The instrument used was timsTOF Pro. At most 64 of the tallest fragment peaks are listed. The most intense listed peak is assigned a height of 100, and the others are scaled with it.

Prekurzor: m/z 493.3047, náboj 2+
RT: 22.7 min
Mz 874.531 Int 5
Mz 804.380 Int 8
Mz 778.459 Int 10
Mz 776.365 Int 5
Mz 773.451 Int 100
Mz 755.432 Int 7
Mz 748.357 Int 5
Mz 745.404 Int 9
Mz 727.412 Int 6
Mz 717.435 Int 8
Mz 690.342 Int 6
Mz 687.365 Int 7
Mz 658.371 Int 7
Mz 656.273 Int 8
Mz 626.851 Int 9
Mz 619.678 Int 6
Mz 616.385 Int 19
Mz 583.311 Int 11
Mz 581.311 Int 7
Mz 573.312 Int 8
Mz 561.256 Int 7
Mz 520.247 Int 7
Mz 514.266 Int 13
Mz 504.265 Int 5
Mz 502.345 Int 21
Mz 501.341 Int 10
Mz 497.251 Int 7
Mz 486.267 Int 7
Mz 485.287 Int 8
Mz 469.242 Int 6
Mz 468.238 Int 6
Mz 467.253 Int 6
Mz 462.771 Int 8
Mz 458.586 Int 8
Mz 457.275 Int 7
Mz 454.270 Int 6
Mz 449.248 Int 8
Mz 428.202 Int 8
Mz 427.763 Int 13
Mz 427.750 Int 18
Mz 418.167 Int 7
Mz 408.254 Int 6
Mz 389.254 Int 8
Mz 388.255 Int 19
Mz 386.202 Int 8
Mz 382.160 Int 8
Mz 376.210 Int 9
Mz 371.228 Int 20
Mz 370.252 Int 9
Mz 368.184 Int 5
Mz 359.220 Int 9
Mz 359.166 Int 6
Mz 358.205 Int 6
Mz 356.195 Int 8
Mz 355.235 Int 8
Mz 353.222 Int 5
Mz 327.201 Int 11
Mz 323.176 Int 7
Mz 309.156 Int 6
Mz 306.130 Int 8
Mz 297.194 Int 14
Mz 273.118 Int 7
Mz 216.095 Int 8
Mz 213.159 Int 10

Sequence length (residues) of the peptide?
The peptide is 9 residues long.

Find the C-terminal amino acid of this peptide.
K, that is, lysine.

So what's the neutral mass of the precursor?
It comes to 984.595 Da, via (m/z − 1.00728) × 2.

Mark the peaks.
388.255 is y3; 501.341 is y4; 773.451 is y7; 213.159 is b2; 371.228 is b4; 353.222 is b4-H2O; 273.118 is internal GTN; 355.235 is internal IQL; 356.195 is internal NIQ; 386.202 is internal GTNI

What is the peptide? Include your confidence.
1. LVGTNIQLK - 98%